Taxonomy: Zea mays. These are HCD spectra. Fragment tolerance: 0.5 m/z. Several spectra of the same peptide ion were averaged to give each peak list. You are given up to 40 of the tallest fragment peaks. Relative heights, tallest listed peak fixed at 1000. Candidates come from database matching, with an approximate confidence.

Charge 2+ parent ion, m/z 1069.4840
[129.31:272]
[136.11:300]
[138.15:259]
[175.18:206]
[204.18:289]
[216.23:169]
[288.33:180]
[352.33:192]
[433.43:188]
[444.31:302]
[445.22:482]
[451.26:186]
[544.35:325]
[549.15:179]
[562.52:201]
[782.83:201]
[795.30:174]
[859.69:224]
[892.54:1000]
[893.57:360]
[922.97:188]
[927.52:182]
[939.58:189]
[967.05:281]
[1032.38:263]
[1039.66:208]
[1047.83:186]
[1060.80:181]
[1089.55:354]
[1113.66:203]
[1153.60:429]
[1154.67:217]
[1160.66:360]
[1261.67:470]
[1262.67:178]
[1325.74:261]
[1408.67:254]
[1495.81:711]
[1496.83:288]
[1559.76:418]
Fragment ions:
y9: 892.54
y12: 1153.60
y16: 1559.76
y9 M+1: 893.57
imm. Y: 136.11
y14: 1325.74
y12 M+1: 1154.67
y10: 1039.66
y1: 175.18
p-H2O 2+: 1060.80
y11 2+: 549.15
b2: 216.23
Leading candidate: QSYTVSFTAGGM(+15.99)PSGTNGFGR
ID confidence: 0.90
Share of listed intensity explained: 34%; Bond coverage: 8 of 20; Order not shown by the fragments: Q1-S2, Y3-V5, S6-F7, T8-A9, P13-G20